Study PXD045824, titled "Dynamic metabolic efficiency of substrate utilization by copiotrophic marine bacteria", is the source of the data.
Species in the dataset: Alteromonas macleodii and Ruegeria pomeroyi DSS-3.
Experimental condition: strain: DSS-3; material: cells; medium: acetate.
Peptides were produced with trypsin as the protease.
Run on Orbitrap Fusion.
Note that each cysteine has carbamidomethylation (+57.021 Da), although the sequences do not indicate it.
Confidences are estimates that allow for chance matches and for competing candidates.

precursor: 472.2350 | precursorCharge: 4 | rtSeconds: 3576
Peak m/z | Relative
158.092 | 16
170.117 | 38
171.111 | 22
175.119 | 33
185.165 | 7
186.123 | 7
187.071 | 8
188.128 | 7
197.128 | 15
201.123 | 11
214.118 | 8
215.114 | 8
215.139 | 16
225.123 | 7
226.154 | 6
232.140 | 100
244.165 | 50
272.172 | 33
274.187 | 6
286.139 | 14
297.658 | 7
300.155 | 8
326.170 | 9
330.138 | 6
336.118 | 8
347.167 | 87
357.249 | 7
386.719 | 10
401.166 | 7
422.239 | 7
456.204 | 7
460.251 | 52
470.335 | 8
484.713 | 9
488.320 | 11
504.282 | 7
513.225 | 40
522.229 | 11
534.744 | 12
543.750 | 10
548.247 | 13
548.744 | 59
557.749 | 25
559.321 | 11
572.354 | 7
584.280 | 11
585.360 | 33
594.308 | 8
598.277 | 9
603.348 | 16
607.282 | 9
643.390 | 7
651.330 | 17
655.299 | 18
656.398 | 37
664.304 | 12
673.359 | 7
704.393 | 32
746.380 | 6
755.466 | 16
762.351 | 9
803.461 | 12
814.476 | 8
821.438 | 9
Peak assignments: 158.09 = y1-NH3, 171.11 = internal LG, 175.12 = y1, 186.12 = internal VN-CO, 187.07 = internal GE, 214.12 = internal VN, 215.11 = y2-NH3, 215.14 = a2, 225.12 = b2-H2O, 232.14 = y2, 286.14 = internal LDG, 300.16 = b3, 330.14 = y3-NH3, 347.17 = y3, 386.72 = y7++, 422.24 = y8++, 456.20 = b8-H2O++, 460.25 = y4, 484.71 = b9-H2O++, 513.23 = b10-H2O++, 522.23 = b10++, 548.25 = b5-H2O, 548.74 = b11-H2O++, 557.75 = b11++, 559.32 = y5, 598.28 = b12-H2O++, 607.28 = b12++, 655.30 = b13-H2O++, 664.30 = b13++, 673.36 = y6
Proposed peptides:
1) ELGEHPEHGGAVNVLDGR (confident)
Theoretical neutral mass: 1884.9078 Da
Precursor error: +1.6 ppm
Bonds covered: 9 of 17
Protein match: DNA topoisomerase 1 (topA, Q5LNX4)
Precursor neutral mass: 1884.911 Da